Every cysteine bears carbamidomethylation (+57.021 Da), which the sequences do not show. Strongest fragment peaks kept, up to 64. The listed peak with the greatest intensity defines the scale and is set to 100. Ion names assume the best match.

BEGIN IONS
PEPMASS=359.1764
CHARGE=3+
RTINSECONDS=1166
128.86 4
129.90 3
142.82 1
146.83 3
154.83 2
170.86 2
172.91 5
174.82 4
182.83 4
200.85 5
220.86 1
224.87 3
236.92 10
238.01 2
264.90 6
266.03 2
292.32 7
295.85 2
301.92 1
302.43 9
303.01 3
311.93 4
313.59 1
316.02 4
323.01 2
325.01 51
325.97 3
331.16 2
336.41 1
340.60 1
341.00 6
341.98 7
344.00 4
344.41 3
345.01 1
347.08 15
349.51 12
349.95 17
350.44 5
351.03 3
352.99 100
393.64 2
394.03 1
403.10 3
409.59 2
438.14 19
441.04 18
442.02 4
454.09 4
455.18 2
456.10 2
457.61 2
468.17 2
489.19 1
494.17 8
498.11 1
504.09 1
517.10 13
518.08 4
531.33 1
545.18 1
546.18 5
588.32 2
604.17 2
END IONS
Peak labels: 174.82 y1 +R | 311.93 y2 +H | 441.04 y3 +E | 302.43 y4^2 +Y | 438.14 y7^2 +GIT | 200.85 b2 +EA | 236.92 b5^2 +GIT | 182.83 b2-18 | 172.91 a2 | 442.02 y3+i
Candidates:
1. EAGITYEHR - confident
PTMs: none
Chemical formula: C46H70N14O16
Monoisotopic mass: 1074.5094 Da
Mass error: -1.9 ppm
Share of listed intensity explained: 19%
Bond coverage: 5 of 8
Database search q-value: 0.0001
Observed mass: 1074.507 Da
Stretches of unproven order: E1-A2, G3-T5

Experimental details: Organism(s): Rhizobium cf. leguminosarum. Recorded for this sample: material: whole cell lysate; treatment: sulfoquinovose. The peptides come from proteins digested with trypsin. The spectra come from LTQ Orbitrap Elite, and fragmentation was by CID. The fragment scans are low resolution (about ±0.5 m/z).